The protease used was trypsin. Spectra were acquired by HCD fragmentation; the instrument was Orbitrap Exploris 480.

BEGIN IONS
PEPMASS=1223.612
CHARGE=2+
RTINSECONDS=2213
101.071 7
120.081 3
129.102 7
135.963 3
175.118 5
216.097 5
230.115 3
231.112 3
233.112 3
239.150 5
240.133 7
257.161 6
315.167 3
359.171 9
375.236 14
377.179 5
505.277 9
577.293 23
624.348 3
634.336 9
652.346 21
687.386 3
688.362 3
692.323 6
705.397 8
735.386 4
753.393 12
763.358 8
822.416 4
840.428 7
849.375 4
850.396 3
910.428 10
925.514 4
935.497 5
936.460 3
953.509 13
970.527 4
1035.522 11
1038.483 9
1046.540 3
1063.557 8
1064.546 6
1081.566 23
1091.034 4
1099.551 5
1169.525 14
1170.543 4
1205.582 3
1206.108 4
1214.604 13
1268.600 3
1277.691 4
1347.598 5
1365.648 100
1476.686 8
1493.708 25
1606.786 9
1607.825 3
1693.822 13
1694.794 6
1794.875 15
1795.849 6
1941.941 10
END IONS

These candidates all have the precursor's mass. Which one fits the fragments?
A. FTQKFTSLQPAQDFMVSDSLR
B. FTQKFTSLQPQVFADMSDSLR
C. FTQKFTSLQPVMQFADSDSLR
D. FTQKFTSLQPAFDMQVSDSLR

C
Count the b and y ions that match: 19 for A, 19 for B, 25 for C and 19 for D.

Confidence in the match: 99%
Marked peaks: 175.118: y1, 375.236: y3, 577.293: y5, 692.323: y6, 763.358: y7, 910.428: y8, 1038.483: y9, 1169.525: y10, 1268.600: y11, 1365.648: y12, 1493.708: y13, 1606.786: y14, 1693.822: y15, 1794.875: y16, 1941.941: y17, 1035.522: y18^2, 1099.551: y19^2, 377.179: b3, 505.277: b4, 652.346: b5, 753.393: b6, 840.428: b7, 953.509: b8, 1081.566: b9, 1277.691: b11, 1476.686: y13-17, 1091.034: y19-17^2, 231.112: b2-18, 359.171: b3-18, 634.336: b5-18, 735.386: b6-18, 822.416: b7-18, 935.497: b8-18, 1063.557: b9-18, 1064.546: b9-17, 624.348: a5, 925.514: a8, 1214.604: prec-18^2, 230.115: int. TQ, 257.161: int. QK, 101.071: imm. Q, 120.081: imm. F